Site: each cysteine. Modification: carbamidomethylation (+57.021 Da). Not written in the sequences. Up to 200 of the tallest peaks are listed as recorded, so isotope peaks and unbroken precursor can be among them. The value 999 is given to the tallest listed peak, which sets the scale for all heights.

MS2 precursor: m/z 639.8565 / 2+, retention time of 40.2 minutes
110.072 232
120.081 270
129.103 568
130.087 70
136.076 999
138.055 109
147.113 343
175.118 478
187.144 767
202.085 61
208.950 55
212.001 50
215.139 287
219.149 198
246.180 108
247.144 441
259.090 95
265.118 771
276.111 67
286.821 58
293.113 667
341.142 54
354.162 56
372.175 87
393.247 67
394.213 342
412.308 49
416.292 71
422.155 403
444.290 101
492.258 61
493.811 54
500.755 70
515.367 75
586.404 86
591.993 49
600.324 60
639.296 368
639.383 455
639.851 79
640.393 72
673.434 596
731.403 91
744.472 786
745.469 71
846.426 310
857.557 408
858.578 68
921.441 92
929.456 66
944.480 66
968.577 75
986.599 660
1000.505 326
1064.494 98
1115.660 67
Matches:
#1 YEELASAVLKR, 99%
Modified residues: none
Formula: C57H95N15O18
Theoretical neutral mass: 1277.6980 Da
Error: +0.4 ppm
Cleavages seen: 7 of 10
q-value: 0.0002
Taxon: Homo sapiens
Measured neutral mass: 1277.698 Da
Order not fixed by the main ion series: Y1-E2, V8-K10
Annotated peaks: 136.076 imm. Y, 175.118 y(1), 259.090 int. EE, 265.118 a(2), 293.113 b(2), 372.175 int. EEL, 422.155 b(3), 515.367 y(4), 586.404 y(5), 673.434 y(6), 744.472 y(7), 857.557 y(8), 986.599 y(9)

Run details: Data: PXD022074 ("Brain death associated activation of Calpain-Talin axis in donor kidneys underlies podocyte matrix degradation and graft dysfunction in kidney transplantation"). This sample is of Homo sapiens origin. Experimental condition: run type: fraction series; material: kidney cortex biopsy, pooled; fraction: gel slice 13. Protein digestion was performed with trypsin. The instrument in this experiment was Q Exactive HF.